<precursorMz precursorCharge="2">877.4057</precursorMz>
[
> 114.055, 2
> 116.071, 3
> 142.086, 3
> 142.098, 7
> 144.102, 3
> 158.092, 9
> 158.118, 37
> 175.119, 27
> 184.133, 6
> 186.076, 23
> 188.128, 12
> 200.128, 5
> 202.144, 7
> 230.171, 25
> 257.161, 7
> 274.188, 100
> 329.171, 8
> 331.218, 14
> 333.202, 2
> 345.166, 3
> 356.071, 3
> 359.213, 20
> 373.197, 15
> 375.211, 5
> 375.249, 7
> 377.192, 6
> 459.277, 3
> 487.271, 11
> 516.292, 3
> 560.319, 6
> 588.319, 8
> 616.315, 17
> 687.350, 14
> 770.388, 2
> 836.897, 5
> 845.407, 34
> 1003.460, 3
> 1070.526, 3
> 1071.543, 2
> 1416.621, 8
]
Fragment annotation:
175.119 y1 +R
274.188 y2 +V
359.213 b1 +(tmt)-E
487.271 b2 +Q
616.315 b3 +E
687.350 b4 +A
158.092 y1-NH3
257.161 y2-NH3
1003.460 y10-CH4SO
770.388 b5-CH4SO
1070.526 b9-CH4SO
1416.621 b12-CH4SO
331.218 a1
459.277 a2
588.319 a3
845.407 precursor-CH4SO++
230.171 tag ion
Interpretation: (tmt)-EQEAM(ox)GTAAC(cam)ADVR
Certainty: highly likely, 90%
Modifications: a TMT 6/10/11-plex tag on the N-terminus, oxidation on M5 and carbamidomethylation on C10 | Formula: C66[13C]4H117N20[15N]O27S2 | Calculated mass: 1752.7974 Da | Precursor error: -0.3 ppm | Share of listed intensity explained: 63% | Bonds covered: 6 of 13 | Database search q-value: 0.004 | Protein match: Vacuolar protein sorting-associated protein 52 homolog (Vps52, Q8C754)

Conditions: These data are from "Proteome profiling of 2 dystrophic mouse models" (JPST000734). This sample is of Mus musculus origin. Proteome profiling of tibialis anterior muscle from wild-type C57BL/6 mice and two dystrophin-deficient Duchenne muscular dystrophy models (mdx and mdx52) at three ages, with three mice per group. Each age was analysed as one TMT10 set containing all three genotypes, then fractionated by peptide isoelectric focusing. Recorded for this sample: strain: C57BL/6 background; material: tibialis anterior muscle; health: mixed: healthy and Duchenne muscular dystrophy models; multiplexed genotypes: wild type, mdx, mdx52 (3 mice each); fraction: IEF fraction 21. Cleaved with trypsin. Instrument and fragmentation method: Q Exactive, HCD.